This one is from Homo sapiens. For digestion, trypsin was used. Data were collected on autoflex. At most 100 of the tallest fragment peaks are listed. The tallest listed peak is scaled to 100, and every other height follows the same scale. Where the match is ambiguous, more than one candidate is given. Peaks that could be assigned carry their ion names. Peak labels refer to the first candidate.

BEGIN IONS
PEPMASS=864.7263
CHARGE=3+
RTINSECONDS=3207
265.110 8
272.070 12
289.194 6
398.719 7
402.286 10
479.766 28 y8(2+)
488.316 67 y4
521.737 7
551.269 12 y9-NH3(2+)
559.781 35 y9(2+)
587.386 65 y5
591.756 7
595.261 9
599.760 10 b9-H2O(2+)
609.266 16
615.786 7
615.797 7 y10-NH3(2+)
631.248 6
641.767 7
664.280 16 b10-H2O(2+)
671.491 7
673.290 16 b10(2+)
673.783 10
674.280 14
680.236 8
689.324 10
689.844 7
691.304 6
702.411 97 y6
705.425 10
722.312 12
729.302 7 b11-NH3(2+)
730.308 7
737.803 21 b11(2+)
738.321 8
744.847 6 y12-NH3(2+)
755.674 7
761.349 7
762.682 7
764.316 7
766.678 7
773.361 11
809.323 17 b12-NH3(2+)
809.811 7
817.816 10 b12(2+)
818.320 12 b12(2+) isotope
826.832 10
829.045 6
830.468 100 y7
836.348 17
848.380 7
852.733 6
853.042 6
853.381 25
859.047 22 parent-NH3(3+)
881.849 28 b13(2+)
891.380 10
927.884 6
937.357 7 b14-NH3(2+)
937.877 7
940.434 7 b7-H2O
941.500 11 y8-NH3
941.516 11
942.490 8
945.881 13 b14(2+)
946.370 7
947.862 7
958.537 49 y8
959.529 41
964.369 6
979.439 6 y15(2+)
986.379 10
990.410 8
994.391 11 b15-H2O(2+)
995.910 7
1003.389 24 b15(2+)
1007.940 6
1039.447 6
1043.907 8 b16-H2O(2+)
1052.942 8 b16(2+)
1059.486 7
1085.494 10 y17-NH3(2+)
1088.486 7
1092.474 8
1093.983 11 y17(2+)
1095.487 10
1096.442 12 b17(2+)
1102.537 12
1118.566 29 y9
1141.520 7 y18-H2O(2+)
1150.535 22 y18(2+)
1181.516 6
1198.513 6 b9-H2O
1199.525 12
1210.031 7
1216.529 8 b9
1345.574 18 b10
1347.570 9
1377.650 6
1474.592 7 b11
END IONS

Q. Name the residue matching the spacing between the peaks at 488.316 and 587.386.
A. The spacing comes out at 99.070. That corresponds to valine (V), residue mass 99.068.

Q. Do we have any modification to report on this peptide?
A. Yes - carbamidomethylation on C12.

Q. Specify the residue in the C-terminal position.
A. The residue is arginine (R).

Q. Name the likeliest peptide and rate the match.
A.
#1 EYLQTHWEEEEC(cam)QQDVSLLR (0.99)

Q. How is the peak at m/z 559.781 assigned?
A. For m/z 559.781, the assignment is y9(2+): the last 9 residues (CQQDVSLLR), charge 2+.

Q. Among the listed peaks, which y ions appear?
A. y4, y5, y6, y7, y8, y9, y15, y17 and y18.